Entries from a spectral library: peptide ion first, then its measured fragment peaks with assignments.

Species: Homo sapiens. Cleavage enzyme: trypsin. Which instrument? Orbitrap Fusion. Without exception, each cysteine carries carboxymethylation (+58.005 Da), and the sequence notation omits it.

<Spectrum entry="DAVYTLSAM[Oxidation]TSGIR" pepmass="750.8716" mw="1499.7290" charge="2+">
<mz>110.071 119.418 120.081 120.481 129.102 136.076 139.316 145.111 159.077 159.767 163.110 173.129 173.471 175.120 185.161 187.072 187.146 197.127 218.341 258.145 286.141 294.186 360.197 412.221 528.269 532.248 680.340 687.375 718.333 733.377 774.417 838.411 887.497 951.497 988.550 1052.546 1151.627 1152.611 1215.613 1216.598</mz>
<intensity>71 60 107 54 137 213 60 69 156 69 77 91 1000 183 67 472 90 81 77 107 631 97 88 231 99 122 194 182 115 93 628 812 282 485 331 607 186 144 312 158</intensity>
<assignment>"" "" "" "" "" "imm. Y" "" "" "a2" "" "" "" "" "y1" "" "b2" "" "" "" "a3" "b3" "" "" "" "" "b5-H2O" "y6" "" "" "" "y8-CH4SO" "y8" "y9-CH4SO" "y9" "y10-CH4SO" "y10" "" "" "y11" ""</assignment>
</Spectrum>
Probability correct: 0.99

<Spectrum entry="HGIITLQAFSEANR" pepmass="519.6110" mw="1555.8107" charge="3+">
<mz>110.072 112.843 118.073 120.074 120.081 129.103 136.076 139.511 147.113 149.046 150.044 155.081 163.997 167.056 173.470 175.120 187.109 187.144 195.089 199.182 221.086 223.064 239.098 242.152 281.053 299.064 301.062 308.172 309.195 318.202 344.980 359.031 360.202 367.698 395.253 415.040 416.041 421.263 468.236 481.008 481.175 485.251 489.245 490.776 492.277 502.303 504.297 522.307 558.273 576.278 617.385 631.348 635.393 644.358 723.346 757.461 763.448 794.385 834.487 882.475 905.430 1190.191</mz>
<intensity>24 18 21 24 243 169 127 21 75 215 24 24 27 194 416 89 32 32 34 31 65 58 57 45 227 1000 53 45 66 51 148 149 89 34 31 256 265 65 29 34 42 35 117 53 165 63 283 177 42 328 56 55 86 44 228 37 51 219 77 86 50 46</intensity>
<assignment>"imm. H" "" "" "" "imm. F" "" "" "" "" "" "" "" "" "" "" "y1" "" "" "b2" "" "" "" "" "" "" "" "" "b3" "b6-H2O++" "b6++" "" "" "y3" "" "" "" "" "b4" "" "" "" "" "y4" "" "" "" "b5-H2O" "b5" "y5-H2O" "y5" "b6-H2O" "" "b6" "" "y6" "" "b7" "y7" "b8" "" "" ""</assignment>
</Spectrum>
Probability correct: 0.99